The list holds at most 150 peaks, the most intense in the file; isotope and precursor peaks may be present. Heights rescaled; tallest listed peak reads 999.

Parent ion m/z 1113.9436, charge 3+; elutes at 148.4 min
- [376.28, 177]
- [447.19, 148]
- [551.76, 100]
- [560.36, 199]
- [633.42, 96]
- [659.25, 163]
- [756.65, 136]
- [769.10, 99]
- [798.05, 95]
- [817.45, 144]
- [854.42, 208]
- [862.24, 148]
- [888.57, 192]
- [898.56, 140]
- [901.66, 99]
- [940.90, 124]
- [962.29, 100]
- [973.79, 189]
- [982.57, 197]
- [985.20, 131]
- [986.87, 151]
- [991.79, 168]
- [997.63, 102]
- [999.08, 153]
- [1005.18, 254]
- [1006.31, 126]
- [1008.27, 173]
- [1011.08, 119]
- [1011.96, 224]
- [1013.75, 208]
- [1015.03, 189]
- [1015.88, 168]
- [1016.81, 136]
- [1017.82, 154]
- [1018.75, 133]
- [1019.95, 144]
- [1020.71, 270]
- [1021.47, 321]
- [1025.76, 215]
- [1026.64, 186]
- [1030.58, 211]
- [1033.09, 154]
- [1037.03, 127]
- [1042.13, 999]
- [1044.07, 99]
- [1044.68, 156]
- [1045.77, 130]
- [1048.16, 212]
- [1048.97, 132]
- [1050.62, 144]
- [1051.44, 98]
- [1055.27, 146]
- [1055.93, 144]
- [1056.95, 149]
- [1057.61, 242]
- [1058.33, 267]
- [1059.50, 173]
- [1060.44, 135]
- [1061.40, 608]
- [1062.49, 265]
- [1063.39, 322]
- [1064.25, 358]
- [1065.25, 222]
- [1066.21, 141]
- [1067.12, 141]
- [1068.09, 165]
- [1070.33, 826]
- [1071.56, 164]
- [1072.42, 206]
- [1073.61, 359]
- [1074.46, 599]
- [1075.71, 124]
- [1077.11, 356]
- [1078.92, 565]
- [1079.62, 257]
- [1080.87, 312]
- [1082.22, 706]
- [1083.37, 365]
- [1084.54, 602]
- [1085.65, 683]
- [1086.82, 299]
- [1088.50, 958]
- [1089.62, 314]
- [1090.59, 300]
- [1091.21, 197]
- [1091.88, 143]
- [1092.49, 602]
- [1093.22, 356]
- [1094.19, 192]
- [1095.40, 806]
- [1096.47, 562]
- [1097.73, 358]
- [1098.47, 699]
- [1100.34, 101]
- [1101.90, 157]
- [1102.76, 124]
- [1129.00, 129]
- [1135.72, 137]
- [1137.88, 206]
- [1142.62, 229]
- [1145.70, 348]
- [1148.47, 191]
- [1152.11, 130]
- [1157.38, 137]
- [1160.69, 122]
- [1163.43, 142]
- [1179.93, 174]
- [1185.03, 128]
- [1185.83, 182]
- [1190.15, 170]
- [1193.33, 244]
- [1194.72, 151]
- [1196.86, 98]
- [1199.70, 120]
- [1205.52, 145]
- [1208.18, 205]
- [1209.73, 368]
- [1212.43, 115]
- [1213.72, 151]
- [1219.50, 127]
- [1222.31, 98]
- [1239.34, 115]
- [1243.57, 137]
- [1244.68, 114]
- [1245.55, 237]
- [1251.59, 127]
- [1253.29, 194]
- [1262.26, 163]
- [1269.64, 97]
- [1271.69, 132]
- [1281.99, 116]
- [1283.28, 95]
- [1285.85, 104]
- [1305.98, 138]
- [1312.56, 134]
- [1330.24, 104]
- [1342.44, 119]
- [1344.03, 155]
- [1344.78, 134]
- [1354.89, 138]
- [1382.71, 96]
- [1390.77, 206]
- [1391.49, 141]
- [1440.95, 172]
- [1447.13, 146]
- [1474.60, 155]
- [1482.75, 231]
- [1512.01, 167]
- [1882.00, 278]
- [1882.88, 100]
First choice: [+229.1629]-QAQILASEAEK[+42.0106]AEQINQAAGEASAVLAK[+229.1629] (very strong, 99%)
Modified residues: a TMT 6/10/11-plex tag on the N-terminus, acetylation on K11 and a TMT 6/10/11-plex tag on K28 | Calculated monoisotopic mass: 3338.8087 Da | Precursor mass error: +0.1 ppm | Cleavages seen: 11 of 27 | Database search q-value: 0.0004 | Precursor neutral mass: 3338.809 Da | Order taken from the database: Q1-A6, S7-E8, A9-I15, N16-A18, G20-E21, S23-A24
Interpreted peaks:
| m/z | ion |
|---|---|
| 376.28 | y1 |
| 447.19 | y2 |
| 560.36 | y3 |
| 659.25 | y4 |
| 817.45 | y6 |
| 854.42 | b6 |
| 888.57 | y7 |
| 1070.33 | b8 |
| 1074.46 | y9 |
| 1098.47 | b18++ |
| 1135.72 | y20++ |
| 1145.70 | y10 |
| 1243.57 | y22++ |
| 1262.26 | b22++ |
| 1390.77 | b25++ |
| 1447.13 | b26++ or y26-H2O++ |
| 1482.75 | b27++ or y27-H2O++ |
| 1882.00 | b15 |
| 1882.88 | b15 M+1 |

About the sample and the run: The sample analysed here came from Homo sapiens. Recorded for this sample: material: cells; health: high grade serous ovarian cancer; extract: acetyl-lysine peptide enrichment (acetylome); multiplexed conditions: cell line pairs (platinum-sensitive and resistant), carboplatin 8 h, 24 h or vehicle, plus bridge channel. Digested with trypsin. Instrument: Orbitrap Fusion, CID. MS2 resolution: low (0.5 m/z tolerance).